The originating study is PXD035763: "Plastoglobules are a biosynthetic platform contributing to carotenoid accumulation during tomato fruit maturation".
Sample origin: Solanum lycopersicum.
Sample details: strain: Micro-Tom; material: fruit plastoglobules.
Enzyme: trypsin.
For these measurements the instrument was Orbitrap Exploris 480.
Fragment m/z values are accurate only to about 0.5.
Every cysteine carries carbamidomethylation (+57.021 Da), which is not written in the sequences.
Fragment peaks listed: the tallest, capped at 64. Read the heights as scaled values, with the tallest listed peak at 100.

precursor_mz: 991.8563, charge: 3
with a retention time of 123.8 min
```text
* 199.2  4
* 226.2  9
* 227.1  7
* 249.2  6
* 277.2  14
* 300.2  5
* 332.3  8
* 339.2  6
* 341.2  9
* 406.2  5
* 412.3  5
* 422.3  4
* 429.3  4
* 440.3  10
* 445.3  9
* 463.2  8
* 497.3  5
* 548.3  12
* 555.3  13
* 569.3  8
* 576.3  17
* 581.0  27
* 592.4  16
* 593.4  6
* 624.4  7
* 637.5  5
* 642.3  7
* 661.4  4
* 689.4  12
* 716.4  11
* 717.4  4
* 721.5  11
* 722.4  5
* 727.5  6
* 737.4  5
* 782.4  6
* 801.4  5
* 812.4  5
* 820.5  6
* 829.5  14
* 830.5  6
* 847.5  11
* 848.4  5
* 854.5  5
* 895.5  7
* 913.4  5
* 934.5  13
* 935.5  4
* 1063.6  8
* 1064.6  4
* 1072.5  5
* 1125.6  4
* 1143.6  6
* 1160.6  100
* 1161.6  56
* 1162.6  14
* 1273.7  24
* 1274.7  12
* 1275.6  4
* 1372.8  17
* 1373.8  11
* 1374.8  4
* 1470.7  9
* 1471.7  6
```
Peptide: FEEGIIGTPQLTDSIVLPENVEFLGQK
Confidence in the match: high
Calculated monoisotopic mass: 2972.5383 Da
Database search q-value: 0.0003
Protein match: Plastid lipid associated protein CHRC (ChrC, Q0ZPA3)
Protein's organism: Solanum lycopersicum
Precursor neutral mass: 2972.547 Da
Ions assigned: 249.2 a2+, 277.2 b2+, 332.3 y3+, 406.2 b3+, 445.3 y4+, 463.2 b4+, 548.3 a5+, 576.3 b5+, 581.0 y10++, 592.4 y5+, 593.4 y5+ 13C, 637.5 y11++, 661.4 a6+, 689.4 b6+, 721.5 y6+, 722.4 y6+ 13C, 801.4 b15++, 820.5 y7+, 829.5 b8-H2O+, 830.5 b8-H2O+ 13C, 847.5 b8+, 848.4 b8+ 13C, 934.5 y8+, 935.5 y8+ 13C, 1063.6 y9+, 1064.6 y9+ 13C, 1072.5 b10+, 1160.6 y10+, 1161.6 y10+ 13C, 1273.7 y11+, 1274.7 y11+ 13C, 1372.8 y12+, 1373.8 y12+ 13C, 1470.7 b14-H2O+